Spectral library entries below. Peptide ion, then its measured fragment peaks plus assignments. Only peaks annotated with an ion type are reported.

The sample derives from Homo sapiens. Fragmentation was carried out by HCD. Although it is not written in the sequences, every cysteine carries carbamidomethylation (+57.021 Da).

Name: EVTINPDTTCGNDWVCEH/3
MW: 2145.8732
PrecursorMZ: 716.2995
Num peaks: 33
102.0555 11 a1
110.0718 42 immonium H
133.0432 33 immonium C(cam)
156.0770 83 y1
159.0921 39 immonium W
187.1445 77 internal TI-CO
201.1237 64 a2
203.1032 11 internal TT
211.1081 17 b2-H2O
212.1028 14 internal NP
213.0876 17 internal PD
215.1395 35 internal TI
228.1353 18 internal IN
229.1188 24 b2
267.1096 17 y2-H2O
285.1199 23 y2
296.1247 12 internal PDT-H2O
312.1559 54 b3-H2O
314.1352 18 internal PDT
329.1823 32 internal TIN
330.1661 24 b3
425.2406 28 b4-H2O
445.1504 100 y3
447.1300 12 internal CGND
539.2827 11 b5-H2O
544.2186 66 y4
557.2905 19 b5
730.2983 48 y5
845.3242 19 y6
959.3651 12 y7
1016.3887 42 y8
1159.3922 10 y9-NH3
1176.4260 21 y9
How sure: confident, 99%

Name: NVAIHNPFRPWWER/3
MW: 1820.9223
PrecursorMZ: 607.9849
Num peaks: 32
110.0717 18 immonium H
120.0812 9 immonium F
175.1193 19 y1
186.1241 65 a2
197.0927 2 b2-NH3
214.1190 27 b2
251.1509 6 internal IH
252.1096 10 internal HN
285.1561 16 b3
304.1614 3 y2
304.1772 2 internal FR
322.1877 8 internal AIH
365.1935 2 internal IHN
436.2302 5 internal AIHN
513.2652 3 y11(3+)
536.9433 4 y12(3+)
537.2794 5 y12(3+) isotope
569.9677 2 y13(3+)
587.3018 23 y8(2+)
635.8127 5 y9-NH3(2+)
644.3229 28 y9(2+)
704.3352 4 y10-NH3(2+)
712.8527 50 y10(2+)
769.3942 37 y11(2+)
773.3729 10 y5
796.4036 5 y12-NH3(2+)
804.9128 100 y12(2+)
854.4452 3 y13(2+)
854.9485 5 y13(2+) isotope
1156.5710 11 y8-NH3
1173.5911 2 y8
1270.6100 5 y9-NH3
How sure: confident, 99%